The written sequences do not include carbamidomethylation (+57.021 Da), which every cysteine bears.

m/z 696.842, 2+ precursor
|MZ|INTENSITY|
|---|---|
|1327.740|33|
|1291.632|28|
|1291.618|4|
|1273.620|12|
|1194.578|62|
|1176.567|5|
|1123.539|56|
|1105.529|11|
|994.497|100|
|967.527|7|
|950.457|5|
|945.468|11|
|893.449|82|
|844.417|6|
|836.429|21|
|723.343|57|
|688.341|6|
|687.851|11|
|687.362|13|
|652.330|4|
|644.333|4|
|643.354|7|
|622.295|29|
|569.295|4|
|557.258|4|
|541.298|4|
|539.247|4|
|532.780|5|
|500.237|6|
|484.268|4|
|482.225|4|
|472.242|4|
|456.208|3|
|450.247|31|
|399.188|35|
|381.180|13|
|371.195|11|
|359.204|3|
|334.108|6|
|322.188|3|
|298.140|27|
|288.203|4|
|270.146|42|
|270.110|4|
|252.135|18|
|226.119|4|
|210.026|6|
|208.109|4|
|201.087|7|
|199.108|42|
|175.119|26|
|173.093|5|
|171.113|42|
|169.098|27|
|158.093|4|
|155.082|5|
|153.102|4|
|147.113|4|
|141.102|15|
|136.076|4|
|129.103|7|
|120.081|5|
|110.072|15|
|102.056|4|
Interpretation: TPAETGLTGDQFR
Confidence: almost certain, 99%
Monoisotopic mass: 1391.6681 Da | Share of listed intensity explained: 82% | Bond coverage: 11 of 12 | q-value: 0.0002 | Protein: DNA topoisomerase 1 (topA, A0ABY3Z1Z7) | Order not fixed by the main ion series: G9-D10
Fragment annotation:
102.056 imm E
120.081 imm F
141.102 int PA-28
158.093 y1-17
169.098 int PA
171.113 a2
173.093 int AE-28
175.119 y1
199.108 b2
201.087 int AE
252.135 b3-18
270.146 b3
298.140 int PAE
322.188 y2
371.195 a4
381.180 b4-18
399.188 b4
450.247 y3
456.208 int PAETG
472.242 a5
482.225 b5-18
500.237 b5
539.247 b6-18
557.258 b6
569.295 int PAETGL
622.295 y5
652.330 b7-18
723.343 y6
836.429 y7
893.449 y8
994.497 y9
1105.529 y10-18
1123.539 y10
1176.567 y11-18
1194.578 y11
1273.620 y12-18
1291.632 y12

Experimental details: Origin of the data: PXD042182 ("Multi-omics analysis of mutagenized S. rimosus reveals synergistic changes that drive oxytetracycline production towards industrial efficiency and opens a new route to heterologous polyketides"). Derived from Streptomyces rimosus subsp. rimosus. Sample details: material: cells. Digest: trypsin. The peptides were measured on Q Exactive HF. The software merged each recognised isotope cluster into one peak at charge 1.